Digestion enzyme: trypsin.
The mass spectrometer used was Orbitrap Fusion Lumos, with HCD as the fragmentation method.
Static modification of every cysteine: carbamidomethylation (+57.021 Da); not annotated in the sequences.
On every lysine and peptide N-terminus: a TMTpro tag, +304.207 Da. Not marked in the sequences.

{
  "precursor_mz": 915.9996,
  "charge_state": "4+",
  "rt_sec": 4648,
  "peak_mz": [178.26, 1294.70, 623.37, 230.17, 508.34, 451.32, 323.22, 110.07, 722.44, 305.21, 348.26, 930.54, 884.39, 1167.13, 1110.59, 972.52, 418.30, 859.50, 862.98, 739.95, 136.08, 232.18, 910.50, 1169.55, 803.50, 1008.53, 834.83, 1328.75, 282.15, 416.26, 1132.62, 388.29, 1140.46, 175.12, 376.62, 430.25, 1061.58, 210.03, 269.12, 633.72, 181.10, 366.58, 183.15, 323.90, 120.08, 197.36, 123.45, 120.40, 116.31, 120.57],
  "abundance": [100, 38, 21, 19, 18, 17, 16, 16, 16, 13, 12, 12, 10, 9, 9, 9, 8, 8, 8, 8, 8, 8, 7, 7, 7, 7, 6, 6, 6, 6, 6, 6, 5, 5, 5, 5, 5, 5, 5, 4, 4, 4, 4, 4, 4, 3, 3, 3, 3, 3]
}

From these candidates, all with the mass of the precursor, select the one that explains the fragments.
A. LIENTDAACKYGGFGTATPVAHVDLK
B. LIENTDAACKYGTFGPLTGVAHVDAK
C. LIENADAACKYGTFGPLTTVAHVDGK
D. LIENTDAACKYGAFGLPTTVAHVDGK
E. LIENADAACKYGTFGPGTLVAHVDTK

D, sequence LIENTDAACKYGAFGLPTTVAHVDGK. Matched b and y ions stand at 5 for A, 5 for B, 10 for C, 15 for D and 5 for E.

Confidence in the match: 99%
Matched peaks: 110.07 is H immonium; 120.08 is F immonium; 136.08 is Y immonium; 305.21 is whole tag; 418.30 is b1; 430.25 is y5^2; 451.32 is y1; 508.34 is y2; 623.37 is y3; 722.44 is y4; 859.50 is y5; 862.98 is b10^2; 930.54 is y6; 972.52 is b6-H2O; 1008.53 is b13^2; 1061.58 is b7; 1110.59 is b15^2; 1132.62 is b8; 1167.13 is b16^2; 1328.75 is y10